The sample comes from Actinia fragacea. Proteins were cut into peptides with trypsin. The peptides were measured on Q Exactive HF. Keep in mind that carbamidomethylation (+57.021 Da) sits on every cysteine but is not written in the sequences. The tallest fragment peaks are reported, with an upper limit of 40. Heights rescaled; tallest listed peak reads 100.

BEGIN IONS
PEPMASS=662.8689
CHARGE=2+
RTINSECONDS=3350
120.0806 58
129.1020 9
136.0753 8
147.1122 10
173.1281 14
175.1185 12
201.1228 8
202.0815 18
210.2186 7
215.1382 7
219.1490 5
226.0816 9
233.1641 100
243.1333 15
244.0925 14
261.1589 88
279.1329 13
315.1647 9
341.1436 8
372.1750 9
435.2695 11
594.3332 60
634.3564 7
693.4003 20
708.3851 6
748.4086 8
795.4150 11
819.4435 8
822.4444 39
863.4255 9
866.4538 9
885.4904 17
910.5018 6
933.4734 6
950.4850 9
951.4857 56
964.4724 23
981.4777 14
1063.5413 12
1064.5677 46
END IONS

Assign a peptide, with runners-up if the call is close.
LFIEEVPRPQP
Chance of being right: 0.99

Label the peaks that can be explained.
233.1641 (a2); 261.1589 (b2); 594.3332 (y5); 120.0806 (imm(F)); 951.4857 (y8); 1064.5677 (y9); 822.4444 (y7); 693.4003 (y6); 243.1333 (int IE); 372.1750 (int IEE); 215.1382 (int IE-CO); 933.4734 (y8-H2O)
Likely co-fragmented peptide: LFVTNDAATMLK [z=2] - 147.1122 (y1); 634.3564 (y6); 863.4255 (y8); 964.4724 (y9); 1063.5413 (y10)